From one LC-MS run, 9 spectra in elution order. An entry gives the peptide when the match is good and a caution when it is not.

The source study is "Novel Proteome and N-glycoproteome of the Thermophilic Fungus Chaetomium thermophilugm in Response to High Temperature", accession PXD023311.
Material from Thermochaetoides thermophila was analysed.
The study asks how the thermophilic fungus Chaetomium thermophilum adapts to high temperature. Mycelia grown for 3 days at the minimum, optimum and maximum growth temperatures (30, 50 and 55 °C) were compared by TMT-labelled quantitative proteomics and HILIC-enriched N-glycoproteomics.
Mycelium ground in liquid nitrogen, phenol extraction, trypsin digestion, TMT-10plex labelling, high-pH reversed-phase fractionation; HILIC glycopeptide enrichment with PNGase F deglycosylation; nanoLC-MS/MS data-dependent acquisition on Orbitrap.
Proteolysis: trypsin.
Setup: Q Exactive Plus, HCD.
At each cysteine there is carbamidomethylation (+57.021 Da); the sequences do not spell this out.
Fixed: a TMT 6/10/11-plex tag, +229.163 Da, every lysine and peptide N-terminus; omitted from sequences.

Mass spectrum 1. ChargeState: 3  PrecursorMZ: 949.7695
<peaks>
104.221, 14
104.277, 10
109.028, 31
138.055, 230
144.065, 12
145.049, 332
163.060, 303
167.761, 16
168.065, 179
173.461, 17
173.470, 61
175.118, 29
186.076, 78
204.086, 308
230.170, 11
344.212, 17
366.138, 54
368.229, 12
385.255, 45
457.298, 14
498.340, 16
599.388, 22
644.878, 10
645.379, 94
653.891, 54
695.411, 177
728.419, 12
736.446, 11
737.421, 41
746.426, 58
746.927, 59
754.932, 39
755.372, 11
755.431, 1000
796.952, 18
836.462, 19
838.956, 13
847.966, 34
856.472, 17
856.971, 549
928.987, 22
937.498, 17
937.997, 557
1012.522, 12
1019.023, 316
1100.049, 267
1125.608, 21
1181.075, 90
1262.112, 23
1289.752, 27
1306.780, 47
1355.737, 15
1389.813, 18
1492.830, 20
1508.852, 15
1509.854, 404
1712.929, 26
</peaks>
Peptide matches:
- NLN[Glycan:HexNAc2Hex7]HTLPLR: probable
Formula: C113[13C]4H196N19[15N]O60
Precursor mass error: -4.9 ppm
Intensity explained: 72%
Explained peaks:
138.055  oxonium HexNAc fragment
144.065  oxonium HexNAc fragment
168.065  oxonium HexNAc-2H2O
175.118  y_1
186.076  oxonium HexNAc-H2O
204.086  oxonium HexNAc
230.170  intact tag
344.212  b_1
366.138  oxonium HexHexNAc
368.229  y_3-NH3
385.255  y_3
457.298  b_2
498.340  y_4
599.388  y_5
653.891  Y0²⁺
736.446  y_6
755.431  Y1²⁺
856.971  Y2²⁺
937.997  Y3²⁺
1019.023  Y4²⁺
1100.049  Y5²⁺
1306.780  Y0
1509.854  Y1
1712.929  Y2

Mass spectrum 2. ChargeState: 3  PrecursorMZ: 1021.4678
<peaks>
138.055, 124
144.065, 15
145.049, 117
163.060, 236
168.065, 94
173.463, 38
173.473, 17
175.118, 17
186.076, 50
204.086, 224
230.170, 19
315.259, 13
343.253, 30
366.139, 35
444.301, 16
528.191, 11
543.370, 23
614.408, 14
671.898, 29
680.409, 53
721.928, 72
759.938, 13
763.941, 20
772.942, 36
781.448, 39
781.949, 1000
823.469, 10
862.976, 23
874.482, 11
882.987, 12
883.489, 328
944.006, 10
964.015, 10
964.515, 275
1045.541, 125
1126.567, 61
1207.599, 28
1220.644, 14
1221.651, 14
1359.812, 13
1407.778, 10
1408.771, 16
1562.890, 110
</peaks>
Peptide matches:
- ITVAAN[Glycan:HexNAc2Hex8]TTIAR: probable
Formula: C120[13C]4H213N18[15N]O68
Precursor mass error: -2.7 ppm
Intensity explained: 77%
Explained peaks:
138.055  oxonium HexNAc fragment
144.065  oxonium HexNAc fragment
168.065  oxonium HexNAc-2H2O
175.118  y_1
186.076  oxonium HexNAc-H2O
204.086  oxonium HexNAc
230.170  intact tag
315.259  a_1
343.253  b_1
366.139  oxonium HexHexNAc
444.301  b_2
528.191  oxonium Hex2HexNAc
543.370  b_3
614.408  b_4
680.409  Y0²⁺
781.949  Y1²⁺
883.489  Y2²⁺
964.515  Y3²⁺
1045.541  Y4²⁺
1126.567  Y5²⁺
1359.812  Y0
1562.890  Y1

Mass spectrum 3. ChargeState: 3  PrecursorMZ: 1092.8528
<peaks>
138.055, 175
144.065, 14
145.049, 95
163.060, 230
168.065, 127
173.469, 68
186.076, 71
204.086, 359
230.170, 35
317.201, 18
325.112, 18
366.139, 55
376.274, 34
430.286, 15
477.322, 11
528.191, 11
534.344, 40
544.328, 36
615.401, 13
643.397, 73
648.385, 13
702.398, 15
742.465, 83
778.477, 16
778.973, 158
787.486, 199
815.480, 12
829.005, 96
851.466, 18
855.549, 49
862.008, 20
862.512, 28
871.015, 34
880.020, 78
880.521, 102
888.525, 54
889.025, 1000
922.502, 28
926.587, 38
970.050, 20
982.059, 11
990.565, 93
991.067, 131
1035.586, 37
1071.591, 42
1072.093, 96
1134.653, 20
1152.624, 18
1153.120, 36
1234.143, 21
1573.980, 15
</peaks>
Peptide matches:
- SLNVVLAN[Glycan:HexNAc2Hex8]GTK: probable
Formula: C128[13C]8H232N18[15N]2O70
Precursor mass error: -1.6 ppm
Intensity explained: 71%
Explained peaks:
138.055  oxonium HexNAc fragment
144.065  oxonium HexNAc fragment
168.065  oxonium HexNAc-2H2O
186.076  oxonium HexNAc-H2O
204.086  oxonium HexNAc
230.170  intact tag
317.201  b_1
366.139  oxonium HexHexNAc
376.274  y_1
430.286  b_2
477.322  y_2
528.191  oxonium Hex2HexNAc
534.344  y_3
544.328  b_3
615.401  a_4
643.397  b_4
648.385  y_4
702.398  y_5-NH3
742.465  b_5
787.486  Y0²⁺
815.480  y_6-NH3
855.549  b_6
889.025  Y1²⁺
926.587  b_7
990.565  Y2²⁺
991.067  Y2²⁺ M+1
1071.591  Y3²⁺
1072.093  Y3²⁺ M+1
1152.624  Y4²⁺
1153.120  Y4²⁺ M+1

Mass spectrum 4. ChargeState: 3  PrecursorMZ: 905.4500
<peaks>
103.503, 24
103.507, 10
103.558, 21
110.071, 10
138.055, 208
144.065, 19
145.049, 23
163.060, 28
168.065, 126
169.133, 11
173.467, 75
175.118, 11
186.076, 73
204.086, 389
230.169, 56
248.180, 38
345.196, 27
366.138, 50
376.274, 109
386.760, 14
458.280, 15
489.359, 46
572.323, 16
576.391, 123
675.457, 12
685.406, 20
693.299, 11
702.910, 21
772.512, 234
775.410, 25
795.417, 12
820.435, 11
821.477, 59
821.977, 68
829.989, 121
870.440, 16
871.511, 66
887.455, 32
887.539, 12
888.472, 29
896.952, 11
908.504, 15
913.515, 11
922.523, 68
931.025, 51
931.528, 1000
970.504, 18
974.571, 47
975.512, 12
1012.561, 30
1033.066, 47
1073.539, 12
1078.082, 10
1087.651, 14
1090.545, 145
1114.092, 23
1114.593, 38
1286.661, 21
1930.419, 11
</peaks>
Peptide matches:
- DLN[Glycan:HexNAc2Hex4]ISDPVSIK at M+1: probable
Formula: C108[13C]8H195N17[15N]2O53
Intensity explained: 74%
Explained peaks:
138.055  oxonium HexNAc fragment
144.065  oxonium HexNAc fragment
168.065  oxonium HexNAc-2H2O
186.076  oxonium HexNAc-H2O
204.086  oxonium HexNAc
230.169  intact tag
345.196  b_1
366.138  oxonium HexHexNAc
376.274  y_1
386.760  y_5²⁺
458.280  b_2
489.359  y_2
572.323  b_3
576.391  y_3
675.457  y_4
685.406  b_4
772.512  y_5
829.989  Y0²⁺
870.440  b_6-NH3
887.539  y_6
931.528  Y1²⁺
974.571  y_7
1033.066  Y2²⁺
1087.651  y_8
1114.092  Y3²⁺
1114.593  Y3²⁺ M+1

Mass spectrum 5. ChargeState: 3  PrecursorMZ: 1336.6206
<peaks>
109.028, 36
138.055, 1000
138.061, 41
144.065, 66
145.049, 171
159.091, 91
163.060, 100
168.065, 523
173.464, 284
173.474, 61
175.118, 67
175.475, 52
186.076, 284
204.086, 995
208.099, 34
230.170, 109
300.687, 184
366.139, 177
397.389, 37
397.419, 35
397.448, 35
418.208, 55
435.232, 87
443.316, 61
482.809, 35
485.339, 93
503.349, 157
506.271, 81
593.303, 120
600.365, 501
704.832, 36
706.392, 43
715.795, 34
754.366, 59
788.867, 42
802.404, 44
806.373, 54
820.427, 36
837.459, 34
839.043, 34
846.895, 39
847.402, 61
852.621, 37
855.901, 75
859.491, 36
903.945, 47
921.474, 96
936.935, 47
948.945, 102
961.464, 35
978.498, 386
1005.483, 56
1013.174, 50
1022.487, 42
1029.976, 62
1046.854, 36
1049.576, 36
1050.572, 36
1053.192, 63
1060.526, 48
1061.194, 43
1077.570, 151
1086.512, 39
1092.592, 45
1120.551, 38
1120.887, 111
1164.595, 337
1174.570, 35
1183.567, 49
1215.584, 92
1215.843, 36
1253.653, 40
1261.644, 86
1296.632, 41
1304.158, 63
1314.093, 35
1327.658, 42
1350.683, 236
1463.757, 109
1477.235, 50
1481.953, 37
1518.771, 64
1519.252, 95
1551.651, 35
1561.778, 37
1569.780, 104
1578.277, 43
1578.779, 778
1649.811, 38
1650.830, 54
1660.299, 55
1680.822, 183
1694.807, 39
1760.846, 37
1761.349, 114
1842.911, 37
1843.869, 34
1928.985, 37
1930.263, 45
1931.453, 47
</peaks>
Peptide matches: not identified

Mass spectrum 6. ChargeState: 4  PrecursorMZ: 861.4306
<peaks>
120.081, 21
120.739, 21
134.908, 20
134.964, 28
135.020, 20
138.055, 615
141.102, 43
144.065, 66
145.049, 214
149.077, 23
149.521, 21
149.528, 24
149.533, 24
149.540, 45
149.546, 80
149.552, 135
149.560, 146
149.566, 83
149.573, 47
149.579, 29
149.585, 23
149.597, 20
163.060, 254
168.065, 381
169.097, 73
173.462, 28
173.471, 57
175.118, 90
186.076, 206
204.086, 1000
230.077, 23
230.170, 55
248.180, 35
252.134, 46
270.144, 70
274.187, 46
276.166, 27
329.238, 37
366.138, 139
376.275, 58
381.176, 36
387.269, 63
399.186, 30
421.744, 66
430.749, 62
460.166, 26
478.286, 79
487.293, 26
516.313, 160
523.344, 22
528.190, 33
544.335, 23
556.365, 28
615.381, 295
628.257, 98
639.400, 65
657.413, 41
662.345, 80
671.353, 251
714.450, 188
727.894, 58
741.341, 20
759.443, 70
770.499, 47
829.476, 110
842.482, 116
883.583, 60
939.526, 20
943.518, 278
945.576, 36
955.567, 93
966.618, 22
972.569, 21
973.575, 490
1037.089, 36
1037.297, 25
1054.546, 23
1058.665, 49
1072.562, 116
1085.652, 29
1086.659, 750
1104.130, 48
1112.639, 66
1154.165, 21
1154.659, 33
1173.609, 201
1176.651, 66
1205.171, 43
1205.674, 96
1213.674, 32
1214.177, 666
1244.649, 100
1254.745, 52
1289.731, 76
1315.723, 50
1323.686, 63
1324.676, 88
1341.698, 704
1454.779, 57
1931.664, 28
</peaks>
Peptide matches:
- VN[Glycan:HexNAc2Hex5]ITILPATENDVVEIVR at M+2: probable
Formula: C142[13C]4H247N26[15N]O66
Intensity explained: 63%
Explained peaks:
138.055  oxonium HexNAc fragment
141.102  int(PA-CO)
144.065  oxonium HexNAc fragment
168.065  oxonium HexNAc-2H2O
169.097  int(PA)
175.118  y_1
186.076  oxonium HexNAc-H2O
204.086  oxonium HexNAc
230.077  int(ND)
230.170  intact tag
252.134  int(PAT-H2O)
270.144  int(PAT)
274.187  y_2
329.238  b_1
366.138  oxonium HexHexNAc
387.269  y_3
399.186  int(PATE)
460.166  int(TEND)
516.313  y_4
528.190  oxonium Hex2HexNAc
556.365  b_3
615.381  y_5
628.257  int(PATEND)
639.400  b_4-H2O
657.413  b_4
662.345  y_12-H2O²⁺
671.353  y_12²⁺
714.450  y_6
727.894  y_13²⁺
770.499  b_5
829.476  y_7
883.583  b_6
939.526  y_17-H2O²⁺
943.518  y_8
1054.546  y_9-H2O
1072.562  y_9
1112.639  Y0²⁺
1173.609  y_10
1214.177  Y1²⁺
1244.649  y_11
1315.723  Y2²⁺
1323.686  y_12-H2O
1324.676  y_12-NH3
1341.698  y_12
1454.779  y_13

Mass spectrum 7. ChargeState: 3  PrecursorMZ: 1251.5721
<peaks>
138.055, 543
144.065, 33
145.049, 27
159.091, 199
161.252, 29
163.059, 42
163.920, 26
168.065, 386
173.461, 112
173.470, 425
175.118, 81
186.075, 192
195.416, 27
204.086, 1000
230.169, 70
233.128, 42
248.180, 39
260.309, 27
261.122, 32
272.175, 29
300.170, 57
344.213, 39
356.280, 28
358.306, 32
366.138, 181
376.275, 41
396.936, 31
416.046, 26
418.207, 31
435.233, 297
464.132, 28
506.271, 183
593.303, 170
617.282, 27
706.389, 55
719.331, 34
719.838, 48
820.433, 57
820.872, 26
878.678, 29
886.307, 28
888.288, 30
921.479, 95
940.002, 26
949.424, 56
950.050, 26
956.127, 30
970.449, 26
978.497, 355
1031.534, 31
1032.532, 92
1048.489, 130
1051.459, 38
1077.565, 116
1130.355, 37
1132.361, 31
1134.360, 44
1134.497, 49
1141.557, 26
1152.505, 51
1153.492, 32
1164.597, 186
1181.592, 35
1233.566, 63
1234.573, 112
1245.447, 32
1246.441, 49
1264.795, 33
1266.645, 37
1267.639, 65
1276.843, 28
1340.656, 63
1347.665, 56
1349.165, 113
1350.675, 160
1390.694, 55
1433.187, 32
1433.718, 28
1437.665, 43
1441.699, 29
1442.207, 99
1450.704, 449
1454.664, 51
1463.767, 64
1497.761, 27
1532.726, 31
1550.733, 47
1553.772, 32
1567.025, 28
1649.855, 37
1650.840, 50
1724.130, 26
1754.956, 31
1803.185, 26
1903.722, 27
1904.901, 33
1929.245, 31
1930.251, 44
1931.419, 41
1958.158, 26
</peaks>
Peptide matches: unknown

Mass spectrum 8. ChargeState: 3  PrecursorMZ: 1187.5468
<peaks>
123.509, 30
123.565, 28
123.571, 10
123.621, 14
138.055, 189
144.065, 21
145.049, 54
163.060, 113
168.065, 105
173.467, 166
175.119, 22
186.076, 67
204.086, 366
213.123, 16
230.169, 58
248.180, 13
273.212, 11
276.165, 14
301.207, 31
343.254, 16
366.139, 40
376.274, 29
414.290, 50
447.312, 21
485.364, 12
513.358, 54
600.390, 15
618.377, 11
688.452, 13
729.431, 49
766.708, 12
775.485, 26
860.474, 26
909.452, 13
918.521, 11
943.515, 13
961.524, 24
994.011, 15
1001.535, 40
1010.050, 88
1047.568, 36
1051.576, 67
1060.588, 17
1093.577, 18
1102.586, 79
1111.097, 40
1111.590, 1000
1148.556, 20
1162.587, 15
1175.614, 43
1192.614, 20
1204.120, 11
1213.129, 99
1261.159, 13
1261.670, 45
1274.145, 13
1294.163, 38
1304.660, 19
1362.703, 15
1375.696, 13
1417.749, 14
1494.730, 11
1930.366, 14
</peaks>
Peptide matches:
- ALVSEMTVDELVN[Glycan:HexNAc2Hex7]ITR at M+1: probable
Formula: C142[13C]4H248N23[15N]O74S
Intensity explained: 70%
Explained peaks:
138.055  oxonium HexNAc fragment
144.065  oxonium HexNAc fragment
168.065  oxonium HexNAc-2H2O
175.119  y_1
186.076  oxonium HexNAc-H2O
204.086  oxonium HexNAc
230.169  intact tag
273.212  a_1
276.165  y_2
301.207  b_1
366.139  oxonium HexHexNAc
414.290  b_2
485.364  a_3
513.358  b_3
600.390  b_4
729.431  b_5
860.474  b_6
943.515  b_7-H2O
961.524  b_7
1010.050  Y0²⁺
1060.588  b_8
1111.590  Y1²⁺
1175.614  b_9
1213.129  Y2²⁺
1294.163  Y3²⁺
1304.660  b_10
1417.749  b_11

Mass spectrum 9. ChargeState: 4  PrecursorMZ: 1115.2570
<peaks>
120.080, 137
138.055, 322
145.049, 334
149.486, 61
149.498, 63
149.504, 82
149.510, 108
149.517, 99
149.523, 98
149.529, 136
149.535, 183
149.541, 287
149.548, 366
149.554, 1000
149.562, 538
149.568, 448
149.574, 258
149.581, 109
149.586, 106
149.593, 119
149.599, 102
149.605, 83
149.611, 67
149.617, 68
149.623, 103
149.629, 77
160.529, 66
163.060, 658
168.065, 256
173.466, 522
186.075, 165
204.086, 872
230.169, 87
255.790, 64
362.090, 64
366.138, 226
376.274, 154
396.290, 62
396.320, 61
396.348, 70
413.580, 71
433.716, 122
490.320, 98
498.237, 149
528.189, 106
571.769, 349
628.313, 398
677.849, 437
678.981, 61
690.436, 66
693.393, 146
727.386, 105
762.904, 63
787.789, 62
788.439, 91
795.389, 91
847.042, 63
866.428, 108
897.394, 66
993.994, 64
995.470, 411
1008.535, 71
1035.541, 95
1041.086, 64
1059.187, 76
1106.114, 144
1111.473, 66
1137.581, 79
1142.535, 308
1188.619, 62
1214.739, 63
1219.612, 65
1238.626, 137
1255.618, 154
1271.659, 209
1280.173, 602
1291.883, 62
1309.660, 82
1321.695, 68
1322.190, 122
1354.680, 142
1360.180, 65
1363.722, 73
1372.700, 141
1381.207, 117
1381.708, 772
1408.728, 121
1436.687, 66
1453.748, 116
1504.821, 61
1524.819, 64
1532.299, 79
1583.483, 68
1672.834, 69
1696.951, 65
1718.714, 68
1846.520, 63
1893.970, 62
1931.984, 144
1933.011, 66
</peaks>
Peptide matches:
- DFATMAEFIVVATEDTVNK, glycosylated (about 1899 Da of glycan, composition uncertain): probable
Explained peaks:
120.080  immonium F
138.055  oxonium HexNAc fragment
168.065  oxonium HexNAc-2H2O
186.075  oxonium HexNAc-H2O
204.086  oxonium HexNAc
230.169  intact tag
366.138  oxonium HexHexNAc
376.274  y_1
490.320  y_2
528.189  oxonium Hex2HexNAc
690.436  y_4
788.439  y_5-NH3
795.389  b_5
866.428  b_6
995.470  b_7
1035.541  y_7
1142.535  b_8
1188.619  y_9-NH3
1255.618  b_9
1280.173  Y0²⁺
1354.680  b_10
1381.708  Y1²⁺
1453.748  b_11
1524.819  b_12